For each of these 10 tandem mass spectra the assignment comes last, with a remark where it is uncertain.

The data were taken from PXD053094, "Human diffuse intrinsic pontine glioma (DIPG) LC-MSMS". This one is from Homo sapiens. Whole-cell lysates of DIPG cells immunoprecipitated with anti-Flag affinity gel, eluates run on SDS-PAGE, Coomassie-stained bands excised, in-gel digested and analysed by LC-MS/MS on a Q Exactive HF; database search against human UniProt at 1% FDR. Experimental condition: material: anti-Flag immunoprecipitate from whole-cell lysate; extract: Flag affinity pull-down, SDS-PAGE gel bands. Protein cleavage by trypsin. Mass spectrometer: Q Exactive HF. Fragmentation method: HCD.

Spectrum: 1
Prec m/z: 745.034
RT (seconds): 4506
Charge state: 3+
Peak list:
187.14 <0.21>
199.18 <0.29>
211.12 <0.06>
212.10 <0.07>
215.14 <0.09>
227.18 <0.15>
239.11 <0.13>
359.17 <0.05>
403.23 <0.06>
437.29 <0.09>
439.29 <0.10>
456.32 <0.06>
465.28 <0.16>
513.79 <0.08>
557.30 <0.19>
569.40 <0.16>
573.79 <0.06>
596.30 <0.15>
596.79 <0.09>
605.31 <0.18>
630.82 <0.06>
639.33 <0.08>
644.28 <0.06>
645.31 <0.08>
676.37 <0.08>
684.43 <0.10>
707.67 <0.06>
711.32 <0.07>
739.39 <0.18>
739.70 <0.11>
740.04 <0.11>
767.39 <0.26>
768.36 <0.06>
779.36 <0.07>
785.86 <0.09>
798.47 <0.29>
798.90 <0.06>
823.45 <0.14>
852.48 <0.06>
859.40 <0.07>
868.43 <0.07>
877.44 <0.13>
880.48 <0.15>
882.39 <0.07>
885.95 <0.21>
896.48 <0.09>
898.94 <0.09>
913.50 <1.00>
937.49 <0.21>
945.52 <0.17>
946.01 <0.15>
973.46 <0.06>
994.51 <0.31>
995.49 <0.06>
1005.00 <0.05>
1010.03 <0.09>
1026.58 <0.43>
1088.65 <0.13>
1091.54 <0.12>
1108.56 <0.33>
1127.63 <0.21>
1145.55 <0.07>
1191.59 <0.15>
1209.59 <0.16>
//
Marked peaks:
403.23,y4
1091.54,y10
898.94,y16^2
645.31,y17^3 +H
785.86,b14^2
859.40,b15^2 +F
995.49,b9-H2O
Match: LGEHNIDVLEGNEQFINAAK, carrying a sodium ion in place of a proton (+21.982 Da) at an undetermined site (uncertain, 40%)
Measured neutral mass: 2232.080 Da

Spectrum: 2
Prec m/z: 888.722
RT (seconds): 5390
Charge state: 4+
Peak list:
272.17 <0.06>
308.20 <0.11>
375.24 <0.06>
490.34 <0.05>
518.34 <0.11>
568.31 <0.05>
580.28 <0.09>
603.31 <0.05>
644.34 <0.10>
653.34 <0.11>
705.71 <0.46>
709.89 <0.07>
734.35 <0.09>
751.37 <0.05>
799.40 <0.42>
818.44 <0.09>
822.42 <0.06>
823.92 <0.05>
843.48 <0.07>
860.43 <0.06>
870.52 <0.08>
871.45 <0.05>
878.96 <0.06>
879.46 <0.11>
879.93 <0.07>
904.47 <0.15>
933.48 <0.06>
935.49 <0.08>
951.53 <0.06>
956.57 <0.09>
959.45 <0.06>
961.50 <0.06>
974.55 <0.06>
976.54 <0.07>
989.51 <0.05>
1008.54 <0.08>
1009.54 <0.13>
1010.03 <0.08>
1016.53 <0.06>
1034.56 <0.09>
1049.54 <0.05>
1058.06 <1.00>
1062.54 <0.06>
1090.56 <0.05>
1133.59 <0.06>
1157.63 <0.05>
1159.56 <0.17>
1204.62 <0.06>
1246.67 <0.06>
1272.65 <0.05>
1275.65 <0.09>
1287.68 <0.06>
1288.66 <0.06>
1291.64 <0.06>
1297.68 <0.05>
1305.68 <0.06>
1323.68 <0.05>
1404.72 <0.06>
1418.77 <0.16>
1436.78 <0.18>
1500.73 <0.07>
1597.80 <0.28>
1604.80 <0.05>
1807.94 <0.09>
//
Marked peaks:
375.24,y3 +SLR
818.44,y7
933.48,y8 +D
1159.56,y10 +PE
580.28,y10^2
1272.65,y11 +L
1500.73,y13 +PM
1597.80,y14 +P
799.40,y14^2
1807.94,y16 +PL
904.47,y16^2
603.31,y16^3
1009.54,y18^2 +PL
1058.06,y19^2 +P
705.71,y19^3
751.37,b6
822.42,b7 +A
935.49,b8 +L
1034.56,b9 +V
568.31,b10^2 +T
1323.68,b12 +ST
1436.78,b13 +L
1049.54,y19-NH3^2
734.35,b6-NH3
1204.62,b11-H2O
1305.68,b12-H2O
653.34,b12-H2O^2
1418.77,b13-H2O
709.89,b13-H2O^2
518.34,int(PPLPL)
Match: EKEQHVALVTSTLPPLPLPPMLPEDKEADSLR via the M+1 peak (probable, 90%)
From protein: Cyclin-dependent kinase 13 (CDK13, Q14004); Measured neutral mass: 3550.859 Da (M+1 peak)

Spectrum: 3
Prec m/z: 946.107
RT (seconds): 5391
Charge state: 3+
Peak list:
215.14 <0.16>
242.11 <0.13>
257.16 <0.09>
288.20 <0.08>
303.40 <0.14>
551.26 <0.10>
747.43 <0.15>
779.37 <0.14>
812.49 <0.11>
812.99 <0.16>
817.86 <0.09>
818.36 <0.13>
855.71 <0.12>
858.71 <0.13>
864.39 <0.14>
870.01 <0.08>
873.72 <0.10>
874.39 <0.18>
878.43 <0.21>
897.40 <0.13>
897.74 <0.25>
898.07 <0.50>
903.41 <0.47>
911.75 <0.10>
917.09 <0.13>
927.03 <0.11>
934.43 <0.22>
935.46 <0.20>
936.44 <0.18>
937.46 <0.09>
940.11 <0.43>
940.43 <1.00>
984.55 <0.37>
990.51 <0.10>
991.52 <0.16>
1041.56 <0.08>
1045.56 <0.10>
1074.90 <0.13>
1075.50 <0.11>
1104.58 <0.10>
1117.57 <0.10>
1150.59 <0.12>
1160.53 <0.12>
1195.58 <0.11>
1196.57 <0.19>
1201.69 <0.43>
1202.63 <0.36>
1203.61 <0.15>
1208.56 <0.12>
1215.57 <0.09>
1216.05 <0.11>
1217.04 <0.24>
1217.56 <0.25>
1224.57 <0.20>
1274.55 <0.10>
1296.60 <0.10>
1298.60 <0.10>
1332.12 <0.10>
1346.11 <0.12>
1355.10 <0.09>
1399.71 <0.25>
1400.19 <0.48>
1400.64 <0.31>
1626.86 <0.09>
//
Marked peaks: -
Match: unknown
Measured neutral mass: 2835.299 Da

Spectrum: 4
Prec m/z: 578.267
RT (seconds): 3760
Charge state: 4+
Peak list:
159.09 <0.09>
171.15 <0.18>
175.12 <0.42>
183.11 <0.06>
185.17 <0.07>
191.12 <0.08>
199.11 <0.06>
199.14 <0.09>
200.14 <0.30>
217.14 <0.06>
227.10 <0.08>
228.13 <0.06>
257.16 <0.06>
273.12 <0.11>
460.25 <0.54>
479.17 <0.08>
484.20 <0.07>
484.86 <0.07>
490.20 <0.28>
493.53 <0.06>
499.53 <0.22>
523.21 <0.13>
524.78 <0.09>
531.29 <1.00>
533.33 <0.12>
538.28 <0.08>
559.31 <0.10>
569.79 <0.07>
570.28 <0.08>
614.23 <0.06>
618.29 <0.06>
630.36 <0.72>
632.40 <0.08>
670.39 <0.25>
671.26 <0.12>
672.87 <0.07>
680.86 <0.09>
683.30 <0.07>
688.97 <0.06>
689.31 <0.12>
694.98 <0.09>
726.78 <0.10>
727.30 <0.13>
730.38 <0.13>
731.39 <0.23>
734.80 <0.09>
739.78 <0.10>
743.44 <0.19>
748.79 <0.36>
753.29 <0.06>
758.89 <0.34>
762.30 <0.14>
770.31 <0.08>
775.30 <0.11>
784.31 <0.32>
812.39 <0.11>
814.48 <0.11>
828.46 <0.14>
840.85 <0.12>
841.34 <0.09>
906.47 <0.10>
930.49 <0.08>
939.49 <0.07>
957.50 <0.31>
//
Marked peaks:
175.12,y1 +R
460.25,y4 +GID
531.29,y5 +A
630.36,y6 +V
743.44,y7 +L
814.48,y8 +A
694.98,y19^3
228.13,b2 +NI
748.79,b13^2
499.53,b13^3
784.31,b14^2 +A
523.21,b14^3
840.85,b15^2 +L
273.12,y2-NH3
671.26,b12-H2O^2
739.78,b13-H2O^2
775.30,b14-H2O^2
200.14,a2
Match: NIDDGTSDRPYSHALVAGIDR plus a calcium ion in place of two protons (+37.947 Da), site not determined (uncertain, 40%)
Measured neutral mass: 2309.039 Da

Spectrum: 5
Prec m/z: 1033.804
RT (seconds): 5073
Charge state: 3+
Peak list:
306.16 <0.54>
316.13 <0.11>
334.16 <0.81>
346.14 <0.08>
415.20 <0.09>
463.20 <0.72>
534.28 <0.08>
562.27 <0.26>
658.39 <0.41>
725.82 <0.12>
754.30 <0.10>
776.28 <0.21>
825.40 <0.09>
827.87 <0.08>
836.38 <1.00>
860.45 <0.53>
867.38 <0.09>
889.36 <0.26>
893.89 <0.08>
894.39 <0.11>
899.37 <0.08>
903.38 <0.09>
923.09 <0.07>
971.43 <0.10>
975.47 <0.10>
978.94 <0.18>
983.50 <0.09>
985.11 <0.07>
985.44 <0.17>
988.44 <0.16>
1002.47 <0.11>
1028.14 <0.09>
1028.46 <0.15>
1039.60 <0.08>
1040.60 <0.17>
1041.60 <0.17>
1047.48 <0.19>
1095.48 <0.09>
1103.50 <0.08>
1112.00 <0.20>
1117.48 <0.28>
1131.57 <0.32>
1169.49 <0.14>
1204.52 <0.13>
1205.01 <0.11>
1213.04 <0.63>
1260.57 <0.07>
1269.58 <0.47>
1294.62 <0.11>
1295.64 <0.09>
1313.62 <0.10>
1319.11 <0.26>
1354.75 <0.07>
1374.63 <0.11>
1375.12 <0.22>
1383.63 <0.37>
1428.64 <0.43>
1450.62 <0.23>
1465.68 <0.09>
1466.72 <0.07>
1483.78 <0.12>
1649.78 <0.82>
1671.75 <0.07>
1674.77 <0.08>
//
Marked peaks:
658.39,y5
860.45,y7 +SD
975.47,y8 +D
1131.57,y10 +VG
1294.62,y11 +Y
1465.68,y13 +GN
1649.78,y15 +PS
825.40,y15^2
893.89,y16^2 +D(na)
978.94,y18^2 +GI
1047.48,y19^2 +H
1112.00,y20^2 +E
1213.04,y22^2 +SD
1269.58,y23^2 +I
1319.11,y24^2 +V
1383.63,y25^2 +E
334.16,b2 +FW
463.20,b3 +E
562.27,b4 +V
1313.62,b11
1450.62,b12 +D(na)
725.82,b12^2
903.38,b16^2
1103.50,y20-NH3^2
1204.52,y22-NH3^2
1260.57,y23-H2O^2
1374.63,y25-H2O^2
1375.12,y25-NH3^2
988.44,b8-H2O
894.39,b16-H2O^2
306.16,a2
1028.14,prec-NH3^3
316.13,int(WE)
415.20,int(WEV)
Match: FWEVISDEHGIDPSGNYVGDSDLQLER plus a sodium ion in place of a proton (+21.982 Da), site not determined (probable, 90%)
From protein: Tubulin beta-3 chain (TUBB3, Q13509); Measured neutral mass: 3098.390 Da

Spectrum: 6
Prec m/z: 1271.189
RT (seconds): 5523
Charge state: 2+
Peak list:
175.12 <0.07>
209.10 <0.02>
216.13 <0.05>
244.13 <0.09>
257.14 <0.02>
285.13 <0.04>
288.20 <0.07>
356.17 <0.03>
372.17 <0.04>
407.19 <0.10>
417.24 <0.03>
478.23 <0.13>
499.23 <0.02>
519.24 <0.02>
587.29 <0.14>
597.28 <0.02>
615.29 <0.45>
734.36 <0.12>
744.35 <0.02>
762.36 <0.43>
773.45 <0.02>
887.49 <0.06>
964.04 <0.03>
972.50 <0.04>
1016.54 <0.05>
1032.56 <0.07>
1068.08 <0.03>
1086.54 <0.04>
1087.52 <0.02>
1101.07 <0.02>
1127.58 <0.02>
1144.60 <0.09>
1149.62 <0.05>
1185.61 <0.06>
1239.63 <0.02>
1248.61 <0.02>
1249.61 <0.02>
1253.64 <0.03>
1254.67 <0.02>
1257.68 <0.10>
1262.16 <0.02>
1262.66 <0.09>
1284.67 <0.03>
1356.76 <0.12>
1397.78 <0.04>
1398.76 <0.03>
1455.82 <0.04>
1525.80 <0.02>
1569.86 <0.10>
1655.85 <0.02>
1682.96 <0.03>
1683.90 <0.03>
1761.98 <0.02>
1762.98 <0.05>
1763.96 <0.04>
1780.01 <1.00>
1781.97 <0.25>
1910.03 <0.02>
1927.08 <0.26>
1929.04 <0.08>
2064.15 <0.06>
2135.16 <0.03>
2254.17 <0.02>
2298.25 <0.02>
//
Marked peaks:
175.12,y1 +R
288.20,y2 +I
417.24,y3 +E
773.45,y7
887.49,y8 +N
1016.54,y9 +E
1144.60,y10 +Q
1257.68,y11 +I
1356.76,y12 +V
1455.82,y13 +V
1569.86,y14 +N
1682.96,y15 +I
1780.01,y16 +P
1927.08,y17 +F
964.04,y17^2
2064.15,y18 +H
1032.56,y18^2
2135.16,y19 +A
1068.08,y19^2
2298.25,y20 +Y
1149.62,y20^2
244.13,b2 +(cam)-SV
407.19,b3 +Y
478.23,b4 +A
615.29,b5 +H
762.36,b6 +F
972.50,b8 +PI
1086.54,b9 +N
1185.61,b10 +V
1284.67,b11 +V
1397.78,b12 +I
1525.80,b13 +Q
2254.17,b20
1127.58,b20^2
1761.98,y16-H2O
1762.98,y16-NH3
1910.03,y17-NH3
597.28,b5-H2O
744.35,b6-H2O
216.13,a2
587.29,a5
734.36,a6
1262.16,prec-H2O^2
1262.66,prec-NH3^2
209.10,int(AH)
257.14,int(HF-CO)
285.13,int(HF)
356.17,int(AHF)
372.17,int(YAH)
519.24,int(YAHF)
Match: (cam)-SVYAHFPINVVIQENGSLVEIR (favoured, 75%)
Measured neutral mass: 2540.363 Da

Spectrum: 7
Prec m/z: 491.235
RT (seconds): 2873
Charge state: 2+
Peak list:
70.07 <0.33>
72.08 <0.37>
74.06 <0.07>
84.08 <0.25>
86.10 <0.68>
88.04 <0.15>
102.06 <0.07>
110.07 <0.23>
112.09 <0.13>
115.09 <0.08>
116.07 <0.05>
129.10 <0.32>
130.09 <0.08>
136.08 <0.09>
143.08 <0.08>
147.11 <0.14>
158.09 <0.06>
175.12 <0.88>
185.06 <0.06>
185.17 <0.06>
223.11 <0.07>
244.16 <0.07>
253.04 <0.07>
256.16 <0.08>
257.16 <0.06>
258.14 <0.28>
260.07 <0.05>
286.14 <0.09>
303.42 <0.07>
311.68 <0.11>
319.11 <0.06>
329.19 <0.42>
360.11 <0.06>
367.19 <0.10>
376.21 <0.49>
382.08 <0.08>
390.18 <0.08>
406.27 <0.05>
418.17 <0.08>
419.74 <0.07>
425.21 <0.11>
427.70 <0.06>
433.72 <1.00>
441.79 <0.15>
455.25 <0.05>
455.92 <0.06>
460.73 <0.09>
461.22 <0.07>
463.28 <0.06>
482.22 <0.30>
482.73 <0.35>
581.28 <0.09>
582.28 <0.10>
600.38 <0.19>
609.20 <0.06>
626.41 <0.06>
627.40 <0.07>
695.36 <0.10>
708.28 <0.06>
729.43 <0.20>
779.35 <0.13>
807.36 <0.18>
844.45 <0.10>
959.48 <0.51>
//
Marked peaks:
175.12,y1 +R
600.38,y5
729.43,y6 +E
844.45,y7 +D
253.04,b2 +D(na)D
382.08,b3 +E
609.20,b5 +VQ
708.28,b6 +V
807.36,b7 +V
158.09,y1-NH3
257.16,y2-NH3
482.22,prec-H2O^2
482.73,prec-NH3^2
72.08,V immonium
88.04,D immonium
102.06,E immonium
112.09,R-NH3 immonium
Match: DDEVQVVR and a sodium ion in place of a proton (+21.982 Da), position not fixed by the fragments (probable, 90%)
Measured neutral mass: 980.455 Da

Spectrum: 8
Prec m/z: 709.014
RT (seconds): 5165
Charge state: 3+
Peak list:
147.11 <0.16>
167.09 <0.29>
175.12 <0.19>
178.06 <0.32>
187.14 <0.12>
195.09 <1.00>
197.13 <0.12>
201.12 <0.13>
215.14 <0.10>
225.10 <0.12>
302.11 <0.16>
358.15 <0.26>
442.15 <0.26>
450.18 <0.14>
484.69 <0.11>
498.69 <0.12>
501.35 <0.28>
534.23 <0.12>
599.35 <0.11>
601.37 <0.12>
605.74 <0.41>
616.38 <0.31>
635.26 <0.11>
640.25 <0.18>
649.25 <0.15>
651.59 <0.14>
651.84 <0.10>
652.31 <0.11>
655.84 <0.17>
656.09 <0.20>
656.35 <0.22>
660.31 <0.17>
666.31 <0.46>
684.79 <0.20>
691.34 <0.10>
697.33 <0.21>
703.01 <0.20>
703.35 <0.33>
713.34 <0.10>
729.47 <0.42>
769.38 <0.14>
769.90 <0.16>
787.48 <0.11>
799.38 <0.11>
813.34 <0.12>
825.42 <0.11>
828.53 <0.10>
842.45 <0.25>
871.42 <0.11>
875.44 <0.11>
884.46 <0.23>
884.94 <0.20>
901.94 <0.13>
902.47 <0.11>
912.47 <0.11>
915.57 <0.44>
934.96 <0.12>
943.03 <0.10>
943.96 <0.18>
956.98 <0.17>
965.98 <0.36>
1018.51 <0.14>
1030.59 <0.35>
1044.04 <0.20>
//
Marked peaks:
147.11,y1 +K
501.35,y4 +VVR
616.38,y5 +D
729.47,y6 +L
828.53,y7 +V
915.57,y8 +S
1030.59,y9 +D
965.98,y17^2
195.09,b2 +GH
358.15,b3 +Y
442.15,b8^2
498.69,b9^2 +L
605.74,b11^2 +VD
649.25,b12^2 +S
599.35,y5-NH3
825.42,y15-NH3^2
875.44,y16-H2O^2
956.98,y17-H2O^2
640.25,b12-H2O^2
167.09,a2
703.01,prec-H2O^3
703.35,prec-NH3^3
Match: GHYTEGAELVDSVLDVVRK with a calcium ion in place of two protons (+37.947 Da); the site is not settled (probable, 90%)
Measured neutral mass: 2124.020 Da

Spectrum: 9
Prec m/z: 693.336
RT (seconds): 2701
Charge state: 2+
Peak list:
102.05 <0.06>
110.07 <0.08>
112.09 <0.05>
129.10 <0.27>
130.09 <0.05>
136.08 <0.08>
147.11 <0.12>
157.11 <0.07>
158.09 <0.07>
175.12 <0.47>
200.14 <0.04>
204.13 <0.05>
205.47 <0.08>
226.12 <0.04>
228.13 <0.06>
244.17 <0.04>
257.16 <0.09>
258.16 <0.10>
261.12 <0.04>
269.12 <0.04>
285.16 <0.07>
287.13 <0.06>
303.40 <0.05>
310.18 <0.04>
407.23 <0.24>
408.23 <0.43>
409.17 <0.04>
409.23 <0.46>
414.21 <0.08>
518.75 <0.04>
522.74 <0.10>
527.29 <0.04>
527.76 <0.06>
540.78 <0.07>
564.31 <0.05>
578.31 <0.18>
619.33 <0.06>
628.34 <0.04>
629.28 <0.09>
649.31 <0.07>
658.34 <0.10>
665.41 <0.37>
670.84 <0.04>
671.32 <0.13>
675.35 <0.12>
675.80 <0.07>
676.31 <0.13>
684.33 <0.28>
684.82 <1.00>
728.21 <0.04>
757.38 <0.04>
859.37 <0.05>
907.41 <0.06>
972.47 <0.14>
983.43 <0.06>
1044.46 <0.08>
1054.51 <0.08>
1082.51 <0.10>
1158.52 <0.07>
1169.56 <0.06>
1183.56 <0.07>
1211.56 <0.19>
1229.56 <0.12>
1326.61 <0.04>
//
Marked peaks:
175.12,y1 +R
629.28,y5
859.37,y7 +TE
972.47,y8 +L
1158.52,y10 +GE
1229.56,y11 +A
414.21,b4
527.29,b5 +L
628.34,b6 +T
757.38,b7 +E
983.43,b9 +D(-h2o)E
1082.51,b10 +V
1211.56,b11 +E
157.11,y1-H2O
158.09,y1-NH3
287.13,y2-NH3
1054.51,a10
684.33,prec-H2O^2
684.82,prec-NH3^2
102.05,E immonium
112.09,R-NH3 immonium
Match: RAGELTED(-h2o)EVER (favoured, 65%); alternatively RAGELTEDE(-h2o)VER (outside chance, 25%)
The peaks do not settle the modification site.
From protein: Small ribosomal subunit protein uS13 (RPS18, P62269); Measured neutral mass: 1384.657 Da

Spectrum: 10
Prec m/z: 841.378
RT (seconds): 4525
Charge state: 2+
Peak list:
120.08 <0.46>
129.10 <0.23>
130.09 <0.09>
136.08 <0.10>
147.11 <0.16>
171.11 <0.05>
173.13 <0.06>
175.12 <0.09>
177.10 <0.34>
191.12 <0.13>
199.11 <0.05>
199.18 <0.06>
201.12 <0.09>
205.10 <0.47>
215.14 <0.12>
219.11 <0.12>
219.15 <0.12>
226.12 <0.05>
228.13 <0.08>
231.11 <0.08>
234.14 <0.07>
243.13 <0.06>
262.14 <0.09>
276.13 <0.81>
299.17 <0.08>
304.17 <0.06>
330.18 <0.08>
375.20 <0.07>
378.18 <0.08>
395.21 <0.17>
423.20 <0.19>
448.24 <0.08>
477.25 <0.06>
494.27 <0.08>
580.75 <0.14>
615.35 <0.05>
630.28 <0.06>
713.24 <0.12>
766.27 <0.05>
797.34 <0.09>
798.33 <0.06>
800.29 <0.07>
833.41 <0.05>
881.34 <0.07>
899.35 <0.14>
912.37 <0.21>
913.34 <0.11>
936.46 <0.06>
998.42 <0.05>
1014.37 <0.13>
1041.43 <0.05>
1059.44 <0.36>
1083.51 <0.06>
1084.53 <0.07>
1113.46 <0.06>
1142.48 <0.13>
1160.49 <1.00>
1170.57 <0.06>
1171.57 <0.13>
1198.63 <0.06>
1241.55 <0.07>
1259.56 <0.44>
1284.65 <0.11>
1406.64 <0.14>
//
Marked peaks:
147.11,y1 +K
262.14,y2 +D
448.24,y4 +SV
797.34,y7 +D(-h2o)HD
912.37,y8 +D
1059.44,y9 +F
1160.49,y10 +T
580.75,y10^2
1259.56,y11 +V
630.28,y11^2
1406.64,y12 +F
205.10,b2 +GF
276.13,b3 +A
423.20,b4 +F
129.10,y1-H2O
130.09,y1-NH3
1041.43,y9-H2O
1142.48,y10-H2O
1241.55,y11-H2O
177.10,a2
395.21,a4
173.13,int(VT-CO)
191.12,int(FA-CO)
201.12,int(VT)
219.11,int(FA)
120.08,F immonium
Match: GFAFVTFDD(-h2o)HDSVDK (outside chance, 35%); alternatively GFAFVTFDDHD(-h2o)SVDK (outside chance, 35%); alternatively GFAFVTFD(-h2o)DHDSVDK (outside chance, 10%)
The peaks do not settle the modification site.
Measured neutral mass: 1680.741 Da